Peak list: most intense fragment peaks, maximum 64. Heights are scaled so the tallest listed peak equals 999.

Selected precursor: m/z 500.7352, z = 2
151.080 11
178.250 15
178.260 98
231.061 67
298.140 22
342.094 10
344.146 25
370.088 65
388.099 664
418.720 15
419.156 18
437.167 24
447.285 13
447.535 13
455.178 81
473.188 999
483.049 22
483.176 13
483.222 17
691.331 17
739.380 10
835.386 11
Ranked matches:
#1 VFDDTLGSF (fairly high)
Molecular formula: C46H65N9O16
Monoisotopic mass: 999.4549 Da
Precursor mass error: +0.9 ppm
Share of listed intensity explained: 1%
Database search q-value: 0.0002
Protein match: AT-rich interactive domain-containing protein 2 (ARID2, Q68CP9)
Residues: 209-217
Species: Homo sapiens
Precursor neutral mass: 999.456 Da
Stretches of unproven order: V1-L6, G7-S8
Fragment matches:
691.331 b6
835.386 b8

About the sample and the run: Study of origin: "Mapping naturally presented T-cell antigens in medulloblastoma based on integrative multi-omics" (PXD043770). Sample source (organism): Homo sapiens. Immunopeptidomics atlas of medulloblastoma: HLA class I and class II peptides were immunoprecipitated from tumors of patients and sequenced by LC-MS/MS to find tumor-associated antigens, compared against a benign immunopeptidome database and integrated with transcriptomic and epigenetic data. Each tumor gives HLA class I and, for some, class II eluates, often with repeated injections. Recorded for this sample: material: brain tumor tissue; clinical group: medulloblastoma; extract: HLA class I immunoprecipitation (W6/32). Protease digestion: not performed. Instrument: Orbitrap Fusion Lumos (fragmentation by CID).